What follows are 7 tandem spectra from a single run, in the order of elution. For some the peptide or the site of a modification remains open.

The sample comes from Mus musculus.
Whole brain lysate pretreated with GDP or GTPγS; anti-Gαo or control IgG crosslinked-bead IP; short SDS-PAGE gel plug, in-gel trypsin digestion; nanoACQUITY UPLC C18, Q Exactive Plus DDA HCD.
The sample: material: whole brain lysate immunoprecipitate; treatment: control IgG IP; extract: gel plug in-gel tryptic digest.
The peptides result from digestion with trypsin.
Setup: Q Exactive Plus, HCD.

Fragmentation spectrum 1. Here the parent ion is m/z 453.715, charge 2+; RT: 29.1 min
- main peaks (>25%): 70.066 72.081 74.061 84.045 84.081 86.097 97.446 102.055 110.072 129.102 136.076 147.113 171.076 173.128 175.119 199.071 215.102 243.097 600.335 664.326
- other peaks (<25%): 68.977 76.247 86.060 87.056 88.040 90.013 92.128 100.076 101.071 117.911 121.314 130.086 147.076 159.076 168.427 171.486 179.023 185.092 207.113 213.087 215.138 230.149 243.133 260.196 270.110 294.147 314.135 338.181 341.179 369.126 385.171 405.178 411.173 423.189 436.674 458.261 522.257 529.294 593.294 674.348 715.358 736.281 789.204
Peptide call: [+26.0157]-TDAAVEM[+15.9949]K (80%); something unlisted (20%)
Assignments:
| m/z | ion |
|---|---|
| 147.113 | y1 |
| 294.147 | y2 |
| 423.189 | y3 |
| 522.257 | y4 |
| 593.294 | y5 |
| 664.326 | y6 |
| 243.097 | b2 |
| 314.135 | b3 |
| 385.171 | b4 |
| 129.102 | y1-H2O |
| 130.086 | y1-NH3 |
| 230.149 | y2-CH4SO |
| 405.178 | y3-H2O |
| 458.261 | y4-CH4SO |
| 529.294 | y5-CH4SO |
| 600.335 | y6-CH4SO |
| 715.358 | y7-CH4SO |
| 100.076 | a1 |
| 215.102 | a2 |
| 72.081 | V immonium |
| 74.061 | T immonium |
| 84.045 | E-H2O immonium |
| 84.081 | K-NH3 immonium |
| 88.040 | D immonium |
| 102.055 | E immonium |

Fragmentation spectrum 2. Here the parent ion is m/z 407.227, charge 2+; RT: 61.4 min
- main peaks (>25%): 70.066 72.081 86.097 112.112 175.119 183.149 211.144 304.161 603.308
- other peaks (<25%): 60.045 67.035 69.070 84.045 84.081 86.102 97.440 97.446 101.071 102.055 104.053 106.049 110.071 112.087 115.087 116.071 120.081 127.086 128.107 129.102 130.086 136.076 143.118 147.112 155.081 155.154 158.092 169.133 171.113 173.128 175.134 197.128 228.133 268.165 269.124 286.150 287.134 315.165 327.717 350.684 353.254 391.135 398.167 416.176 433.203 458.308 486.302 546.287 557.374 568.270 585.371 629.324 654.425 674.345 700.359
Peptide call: [+26.0157]-LAGIEER (85%); something unlisted (15%)
Explained intensity: 61%
Residues the ladder does not order: none
Assignments:
| m/z | ion |
|---|---|
| 175.119 | y1 |
| 304.161 | y2 |
| 433.203 | y3 |
| 546.287 | y4 |
| 603.308 | y5 |
| 674.345 | y6 |
| 211.144 | b2 |
| 268.165 | b3 |
| 158.092 | y1-NH3 |
| 286.150 | y2-H2O |
| 287.134 | y2-NH3 |
| 416.176 | y3-NH3 |
| 112.112 | a1 |
| 183.149 | a2 |
| 143.118 | GI-CO internal |
| 171.113 | GI internal |
| 84.045 | E-H2O immonium |
| 86.097 | L/I immonium |
| 102.055 | E immonium |
| 112.087 | R-NH3 immonium |

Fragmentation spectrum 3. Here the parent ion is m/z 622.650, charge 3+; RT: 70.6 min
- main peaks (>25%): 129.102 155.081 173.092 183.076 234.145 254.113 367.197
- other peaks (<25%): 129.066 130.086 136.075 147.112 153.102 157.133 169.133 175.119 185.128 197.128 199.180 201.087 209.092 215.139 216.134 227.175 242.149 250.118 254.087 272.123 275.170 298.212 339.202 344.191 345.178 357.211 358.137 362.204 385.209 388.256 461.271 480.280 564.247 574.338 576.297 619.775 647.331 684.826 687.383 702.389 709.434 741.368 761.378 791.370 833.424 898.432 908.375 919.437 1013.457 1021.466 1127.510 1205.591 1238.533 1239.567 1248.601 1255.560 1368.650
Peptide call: [+42.0106]-SAALLLQNDHNADVQSK (80%); something unlisted (20%)
Assignments:
| m/z | ion |
|---|---|
| 147.112 | y1 |
| 234.145 | y2 |
| 362.204 | y3 |
| 461.271 | y4 |
| 576.297 | y5 |
| 647.331 | y6 |
| 761.378 | y7 |
| 898.432 | y8 |
| 1013.457 | y9 |
| 1127.510 | y10 |
| 1255.560 | y11 |
| 1368.650 | y12 |
| 684.826 | y12++ |
| 741.368 | y13++ |
| 833.424 | y15++ |
| 201.087 | b2 |
| 272.123 | b3 |
| 385.209 | b4 |
| 129.102 | y1-H2O |
| 130.086 | y1-NH3 |
| 216.134 | y2-H2O |
| 344.191 | y3-H2O |
| 345.178 | y3-NH3 |
| 1238.533 | y11-NH3 |
| 619.775 | y11-NH3++ |
| 183.076 | b2-H2O |
| 254.113 | b3-H2O |
| 367.197 | b4-H2O |
| 480.280 | b5-H2O |
| 173.092 | a2 |
| 357.211 | a4 |
| 157.133 | AL-CO internal |
| 185.128 | AL internal |
| 199.180 | LL-CO internal |
| 227.175 | LL internal |
| 242.149 | LQ internal |
| 298.212 | ALL internal |
| 358.137 | QND internal |

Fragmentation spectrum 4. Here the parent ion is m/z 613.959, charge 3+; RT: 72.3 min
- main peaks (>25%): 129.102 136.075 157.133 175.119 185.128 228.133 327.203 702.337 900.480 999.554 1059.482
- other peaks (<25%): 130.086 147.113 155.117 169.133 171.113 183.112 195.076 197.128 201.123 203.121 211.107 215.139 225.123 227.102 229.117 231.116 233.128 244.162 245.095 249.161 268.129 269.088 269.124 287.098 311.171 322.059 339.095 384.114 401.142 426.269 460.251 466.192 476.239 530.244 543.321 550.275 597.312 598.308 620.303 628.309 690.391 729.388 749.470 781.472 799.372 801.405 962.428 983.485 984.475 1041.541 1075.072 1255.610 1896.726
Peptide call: AINN[+0.9840]GNPVPYSDHGLDR (65%); AIN[+0.9840]NGNPVPYSDHGLDR (10%); AINNGN[+0.9840]PVPYSDHGLDR (10%)
Assignments (best match):
| m/z | ion |
|---|---|
| 175.119 | y1 |
| 460.251 | y4 |
| 597.312 | y5 |
| 799.372 | y7 |
| 962.428 | y8 |
| 1059.482 | y9 |
| 530.244 | y9++ |
| 1255.610 | y11 |
| 628.309 | y11++ |
| 185.128 | b2 |
| 157.133 | a2 |
| 169.133 | PV-CO internal |
| 171.113 | GL internal |
| 197.128 | PV internal |
| 201.123 | LD-CO internal |
| 228.133 | IN internal |
| 229.117 | LD internal |
| 269.124 | GNP internal |
| 287.098 | NN[+0.9840]G internal |
| 311.171 | NPV internal |
| 401.142 | NN[+0.9840]GN internal |
| 136.075 | Y immonium |

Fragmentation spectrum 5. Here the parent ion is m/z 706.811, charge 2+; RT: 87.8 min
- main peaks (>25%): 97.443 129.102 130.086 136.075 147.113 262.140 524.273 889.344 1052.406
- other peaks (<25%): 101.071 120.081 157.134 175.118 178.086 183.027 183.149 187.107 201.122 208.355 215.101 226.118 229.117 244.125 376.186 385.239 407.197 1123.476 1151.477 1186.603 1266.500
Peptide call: C[+39.9949]YPDRVDYVDK (35%); something unlisted (65%)
Assignments:
| m/z | ion |
|---|---|
| 147.113 | y1 |
| 262.140 | y2 |
| 524.273 | y4 |
| 889.344 | b7 |
| 1052.406 | b8 |
| 1151.477 | b9 |
| 1266.500 | b10 |
| 129.102 | y1-H2O |
| 130.086 | y1-NH3 |
| 244.125 | y2-H2O |
| 1123.476 | a9 |
| 187.107 | VD-CO internal |
| 215.101 | VD internal |
| 136.075 | Y immonium |

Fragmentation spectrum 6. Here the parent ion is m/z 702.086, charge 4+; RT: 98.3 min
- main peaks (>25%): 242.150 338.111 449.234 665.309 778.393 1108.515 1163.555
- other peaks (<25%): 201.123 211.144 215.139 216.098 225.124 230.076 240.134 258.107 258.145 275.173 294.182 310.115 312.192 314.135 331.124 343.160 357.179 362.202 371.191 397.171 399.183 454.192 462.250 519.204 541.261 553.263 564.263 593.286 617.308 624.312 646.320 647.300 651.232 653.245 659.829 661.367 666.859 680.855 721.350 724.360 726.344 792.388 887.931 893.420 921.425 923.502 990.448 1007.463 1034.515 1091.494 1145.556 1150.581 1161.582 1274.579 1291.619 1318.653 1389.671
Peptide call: VGT[+79.9663]PTDIHSEKELPITNDITDSSQK (85%); VGTPT[+79.9663]DIHSEKELPITNDITDSSQK (5%)
Explained intensity: 61%
Residues the ladder does not order: V1-T3, P4-D6, I7-L13, P14-I15, Q24-K25
Assignments (best match):
| m/z | ion |
|---|---|
| 275.173 | y2 |
| 362.202 | y3 |
| 449.234 | y4 |
| 225.124 | y4++ |
| 564.263 | y5 |
| 665.309 | y6 |
| 778.393 | y7 |
| 893.420 | y8 |
| 1007.463 | y9 |
| 1108.515 | y10 |
| 1318.653 | y12 |
| 659.829 | y12++ |
| 338.111 | b3 |
| 651.232 | b6 |
| 258.145 | y2-NH3 |
| 647.300 | y6-H2O |
| 990.448 | y9-NH3 |
| 1091.494 | y10-NH3 |
| 240.134 | b3-H3PO4 |
| 553.263 | b6-H3PO4 |
| 310.115 | a3 |
| 211.144 | LP internal |
| 215.139 | IT internal |
| 216.098 | TN internal |
| 230.076 | ND internal |
| 294.182 | PIT-H2O internal |
| 312.192 | PIT internal |
| 314.135 | PTD internal |
| 331.124 | TND internal |
| 343.160 | NDI internal |
| 541.261 | PITND internal |

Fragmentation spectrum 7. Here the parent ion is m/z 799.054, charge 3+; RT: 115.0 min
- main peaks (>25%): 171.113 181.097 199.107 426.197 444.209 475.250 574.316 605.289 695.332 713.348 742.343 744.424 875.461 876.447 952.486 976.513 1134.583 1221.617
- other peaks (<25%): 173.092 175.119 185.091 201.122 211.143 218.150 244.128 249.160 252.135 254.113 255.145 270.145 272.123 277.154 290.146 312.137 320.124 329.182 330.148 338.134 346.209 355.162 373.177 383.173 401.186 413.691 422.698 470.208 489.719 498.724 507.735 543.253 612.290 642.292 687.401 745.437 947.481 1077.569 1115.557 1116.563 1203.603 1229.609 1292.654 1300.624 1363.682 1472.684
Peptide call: [+42.0106]-QTTAPATMSTAASGTTMGLVEQAK (90%)
Explained intensity: 60%
Residues the ladder does not order: Q1-T2, P5-A6, M8-T10, A23-K24
Assignments:
| m/z | ion |
|---|---|
| 218.150 | y2 |
| 346.209 | y3 |
| 475.250 | y4 |
| 574.316 | y5 |
| 687.401 | y6 |
| 744.424 | y7 |
| 875.461 | y8 |
| 976.513 | y9 |
| 1077.569 | y10 |
| 1134.583 | y11 |
| 1221.617 | y12 |
| 1292.654 | y13 |
| 1363.682 | y14 |
| 272.123 | b2 |
| 373.177 | b3 |
| 444.209 | b4 |
| 612.290 | b6 |
| 713.348 | b7 |
| 201.122 | y2-NH3 |
| 329.182 | y3-NH3 |
| 1116.563 | y11-H2O |
| 1203.603 | y12-H2O |
| 254.113 | b2-H2O |
| 355.162 | b3-H2O |
| 426.197 | b4-H2O |
| 695.332 | b7-H2O |
| 244.128 | a2 |
| 171.113 | GL internal |
| 173.092 | TA internal |
| 252.135 | TAP-H2O internal |
| 270.145 | TAP internal |
| 401.186 | PATM internal |